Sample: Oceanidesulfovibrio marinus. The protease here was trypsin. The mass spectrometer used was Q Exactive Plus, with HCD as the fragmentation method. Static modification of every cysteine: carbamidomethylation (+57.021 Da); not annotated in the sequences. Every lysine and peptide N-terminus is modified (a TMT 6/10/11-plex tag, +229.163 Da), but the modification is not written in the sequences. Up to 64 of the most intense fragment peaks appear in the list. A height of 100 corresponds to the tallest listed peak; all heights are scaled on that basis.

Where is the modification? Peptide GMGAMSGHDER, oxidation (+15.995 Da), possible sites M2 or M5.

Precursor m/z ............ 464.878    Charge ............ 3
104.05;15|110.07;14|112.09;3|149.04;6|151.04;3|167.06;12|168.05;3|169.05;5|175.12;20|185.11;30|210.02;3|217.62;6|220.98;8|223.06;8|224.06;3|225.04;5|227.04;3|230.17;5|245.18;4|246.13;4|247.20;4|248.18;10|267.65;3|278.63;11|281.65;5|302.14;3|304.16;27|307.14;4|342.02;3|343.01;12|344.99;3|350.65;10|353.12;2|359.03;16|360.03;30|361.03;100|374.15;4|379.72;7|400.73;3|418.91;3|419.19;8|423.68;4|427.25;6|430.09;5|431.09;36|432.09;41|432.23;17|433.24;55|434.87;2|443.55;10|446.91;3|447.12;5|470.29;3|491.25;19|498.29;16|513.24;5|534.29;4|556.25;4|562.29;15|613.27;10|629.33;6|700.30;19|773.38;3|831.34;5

The modification is on M2: GM[Oxidation]GAMSGHDER. The ion evidence from b3 at 491.25, b4 at 562.29 and y7 at 831.34 matches a modified M2 and not a modification on M5.

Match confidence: very high
Assigned peaks: 175.12 y1; 304.16 y2; 419.19 y3; 556.25 y4; 278.63 y4^2; 613.27 y5; 307.14 y5^2; 700.30 y6; 350.65 y6^2; 831.34 y7; 491.25 b3; 562.29 b4; 427.25 b3-CH4SO; 498.29 b4-CH4SO; 629.33 b5-CH4SO; 773.38 b7-CH4SO; 534.29 a4; 443.55 p-CH4SO^3; 104.05 imm M; 110.07 imm H; 112.09 imm R-NH3; 230.17 intact tag